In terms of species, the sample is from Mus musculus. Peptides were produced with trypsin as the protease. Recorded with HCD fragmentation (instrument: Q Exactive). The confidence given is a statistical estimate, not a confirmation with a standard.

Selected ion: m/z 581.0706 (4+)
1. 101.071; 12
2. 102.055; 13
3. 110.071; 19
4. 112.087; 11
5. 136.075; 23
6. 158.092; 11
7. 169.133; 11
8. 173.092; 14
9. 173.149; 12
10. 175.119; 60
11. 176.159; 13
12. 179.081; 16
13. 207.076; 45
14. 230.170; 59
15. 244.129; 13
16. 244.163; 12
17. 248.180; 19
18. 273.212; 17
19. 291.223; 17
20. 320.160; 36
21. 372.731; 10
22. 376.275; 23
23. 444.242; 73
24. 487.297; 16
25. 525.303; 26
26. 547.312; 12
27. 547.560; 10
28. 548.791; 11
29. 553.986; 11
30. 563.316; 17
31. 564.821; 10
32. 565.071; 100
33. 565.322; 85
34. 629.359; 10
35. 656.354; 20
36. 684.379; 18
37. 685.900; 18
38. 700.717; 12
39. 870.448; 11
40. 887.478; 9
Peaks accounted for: 101.071 Imm-Q, 102.055 Imm-E, 112.087 Imm-R-NH3, 158.092 y_1-NH3, 175.119 y_1, 230.170 whole tag, 444.242 b_6^2+, 487.297 y_4, 525.303 b_10^3+, 563.316 b_11^3+, 565.071 precursor-CH4SO^4+, 565.322 precursor-CH4SO^4+ M+1, 656.354 b_4-NH3, 684.379 y_6-CH4SO, 870.448 b_6-NH3, 887.478 b_6
Top candidate: [+229.1629]-RETGVDLTK[+229.1629]DNM[+15.9949]ALQR
Estimated probability: 90%
Modifications: a TMT 6/10/11-plex tag on the N-terminus, a TMT 6/10/11-plex tag on K9 and oxidation on M12 | Formula: C91[13C]8H171N27[15N]2O32S | Theoretical neutral mass: 2320.2575 Da | Error: -1.8 ppm | Matched intensity: 58% | Backbone bonds with an ion: 5 of 15 | Source protein: Stress-70 protein, mitochondrial (Hspa9, P38647) | Protein positions: 292-307 | Organism: Mus musculus | Order not fixed by the main ion series: R1-D6, L7-D10, A13-Q15